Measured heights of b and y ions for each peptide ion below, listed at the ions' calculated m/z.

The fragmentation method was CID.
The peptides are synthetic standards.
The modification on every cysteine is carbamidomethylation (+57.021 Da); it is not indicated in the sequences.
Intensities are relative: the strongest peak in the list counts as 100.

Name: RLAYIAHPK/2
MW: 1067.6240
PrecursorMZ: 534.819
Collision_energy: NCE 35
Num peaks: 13
226.634 19 y4 2+
244.166 36 y2
344.711 2 b6 2+
381.224 2 y3
413.240 13 b7 2+
452.262 2 y4
461.767 3 b8 2+
504.293 2 b4
617.377 4 b5
688.414 23 b6
825.473 100 b7
912.530 2 y8
922.526 1 b8

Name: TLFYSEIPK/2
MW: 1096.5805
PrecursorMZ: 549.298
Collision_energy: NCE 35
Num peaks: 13
215.139 25 b2
244.166 9 y2
357.250 2 y3
362.207 9 b3
442.232 16 y7 2+
486.292 2 y4
498.774 1 y8 2+
525.271 3 b4
573.324 11 y5
736.388 26 y6
741.345 1 b6
854.429 8 b7
883.456 100 y7

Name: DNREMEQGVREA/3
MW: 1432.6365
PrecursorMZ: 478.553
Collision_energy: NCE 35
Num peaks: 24
219.098 3 y2
230.077 3 b2
258.114 3 b4 2+
266.148 3 y5 2+
323.634 6 b5 2+
330.177 23 y6 2+
375.199 22 y3
386.178 17 b3
388.156 46 b6 2+
394.698 8 y7 2+
452.185 80 b7 2+
460.219 19 y8 2+
515.221 8 b4
524.740 2 y9 2+
530.230 9 b9 2+
531.289 100 y5
602.791 68 y10 2+
608.280 11 b10 2+
646.261 19 b5
659.347 32 y6
672.802 12 b11 2+
775.304 21 b6
788.390 4 y7
903.362 1 b7

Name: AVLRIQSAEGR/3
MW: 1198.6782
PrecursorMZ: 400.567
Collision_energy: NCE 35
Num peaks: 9
171.113 11 b2
341.224 4 b6 2+
361.183 2 y3
380.701 1 y7 2+
384.740 1 b7 2+
458.752 4 y8 2+
515.294 100 y9 2+
519.252 4 y5
564.828 1 y10 2+

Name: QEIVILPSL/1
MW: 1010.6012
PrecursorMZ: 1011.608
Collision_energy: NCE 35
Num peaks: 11
316.187 5 y3
371.193 8 b3
429.271 8 y4
470.261 11 b4
542.355 3 y5
583.345 36 b5
641.423 2 y6
696.429 100 b6
754.507 1 y7
793.482 3 b7
880.514 6 b8